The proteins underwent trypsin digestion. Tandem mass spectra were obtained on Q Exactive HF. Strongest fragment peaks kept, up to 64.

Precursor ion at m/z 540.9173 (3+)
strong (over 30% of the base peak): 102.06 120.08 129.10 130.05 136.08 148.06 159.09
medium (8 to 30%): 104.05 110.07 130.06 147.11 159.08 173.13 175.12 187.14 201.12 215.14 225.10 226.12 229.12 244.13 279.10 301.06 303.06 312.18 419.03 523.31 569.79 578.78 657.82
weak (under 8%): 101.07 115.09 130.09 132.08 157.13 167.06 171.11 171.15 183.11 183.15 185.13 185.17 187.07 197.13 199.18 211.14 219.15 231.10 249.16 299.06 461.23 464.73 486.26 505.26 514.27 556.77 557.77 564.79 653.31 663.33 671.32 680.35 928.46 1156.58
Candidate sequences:
1) IDKEGVFHTEWME, 0.99
Formula: C73H105N17O23S | Measured neutral mass: 1619.730 Da | Order not fixed by the main ion series: I1-D2, K3-E4, G5-T9
Assigned peaks:
148.06: y1
120.08: imm. F
130.05: y1-H2O
159.09: imm. W
102.06: imm. E
104.05: imm. M
110.07: imm. H
578.78: b10++
201.12: a2
229.12: b2
279.10: y2
244.13: internal-DK
159.08: internal-EG-CO
569.79: b10-H2O++
514.27: b9++
486.26: b4
187.07: internal-EG
1156.58: b10
505.26: b9-H2O++
231.10: internal-TE